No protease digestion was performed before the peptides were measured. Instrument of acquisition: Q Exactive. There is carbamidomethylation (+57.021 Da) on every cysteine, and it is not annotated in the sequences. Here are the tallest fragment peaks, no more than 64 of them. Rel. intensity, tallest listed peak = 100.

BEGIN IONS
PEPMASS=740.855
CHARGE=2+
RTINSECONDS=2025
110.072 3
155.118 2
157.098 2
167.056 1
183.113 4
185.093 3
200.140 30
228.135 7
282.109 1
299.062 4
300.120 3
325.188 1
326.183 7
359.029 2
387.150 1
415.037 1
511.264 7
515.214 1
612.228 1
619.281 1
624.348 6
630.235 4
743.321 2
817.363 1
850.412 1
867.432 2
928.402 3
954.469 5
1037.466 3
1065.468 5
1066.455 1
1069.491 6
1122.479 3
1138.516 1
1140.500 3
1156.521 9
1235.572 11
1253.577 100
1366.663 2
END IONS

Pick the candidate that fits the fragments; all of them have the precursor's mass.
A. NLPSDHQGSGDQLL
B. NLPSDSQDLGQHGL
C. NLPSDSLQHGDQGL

Answer: B
Matched ions (b and y): 7 for A, 11 for B and 8 for C.

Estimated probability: 0.99
Assignments: imm H = 110.072 | internal PS-CO = 157.098 | internal PS = 185.093 | a2 = 200.140 | b2 = 228.135 | internal PSD-H2O = 282.109 | internal PSD = 300.120 | b3 = 325.188 | y3 = 326.183 | internal PSDS = 387.150 | y5 = 511.264 | internal PSDSQ = 515.214 | y6 = 624.348 | internal PSDSQD = 630.235 | y8-NH3 = 850.412 | y8 = 867.432 | y9 = 954.469 | y10 = 1069.491 | y11 = 1156.521 | y12-H2O = 1235.572 | y12 = 1253.577 | y13 = 1366.663